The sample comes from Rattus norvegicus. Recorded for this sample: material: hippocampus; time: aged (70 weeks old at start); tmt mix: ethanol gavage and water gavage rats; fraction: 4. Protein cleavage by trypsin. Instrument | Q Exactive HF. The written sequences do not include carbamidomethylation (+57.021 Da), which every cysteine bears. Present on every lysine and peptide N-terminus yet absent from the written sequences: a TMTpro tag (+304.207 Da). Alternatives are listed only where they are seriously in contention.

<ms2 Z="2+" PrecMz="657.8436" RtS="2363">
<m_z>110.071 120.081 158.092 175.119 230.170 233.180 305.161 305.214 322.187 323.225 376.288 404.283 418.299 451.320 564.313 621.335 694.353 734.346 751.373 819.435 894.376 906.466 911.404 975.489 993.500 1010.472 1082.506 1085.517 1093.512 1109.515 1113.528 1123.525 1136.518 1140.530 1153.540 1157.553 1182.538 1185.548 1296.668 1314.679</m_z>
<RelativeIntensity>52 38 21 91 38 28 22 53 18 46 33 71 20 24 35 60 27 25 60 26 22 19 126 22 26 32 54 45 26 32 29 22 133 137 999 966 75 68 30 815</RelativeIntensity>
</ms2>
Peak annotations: {"y1": 175.119, "y2": 322.187, "y6": 694.353, "y7": 751.373, "y8": 911.404, "b1": 404.283, "b2": 564.313, "b3": 621.335, "b5": 819.435, "b6": 906.466, "b7": 993.500, "y1-NH3": 158.092, "y2-NH3": 305.161, "y7-NH3": 734.346, "y8-NH3": 894.376, "b7-H2O": 975.489, "a1": 376.288, "precursor": 1314.679, "imm F": 120.081, "whole tag": 305.214}
Peptide: VCGPTSSFR (confidence 99%)
PTMs: only the fixed ones
Chemical formula: C50[13C]7H92N14[15N]2O17S
Monoisotopic mass: 1313.6723 Da
Precursor mass error: +0.3 ppm
Share of listed intensity explained: 36%
Protein: DDHD domain containing 1 (Ddhd1, A0A8I5ZSB2)
Position in protein: 202-210
Order not shown by the fragments: P4-T5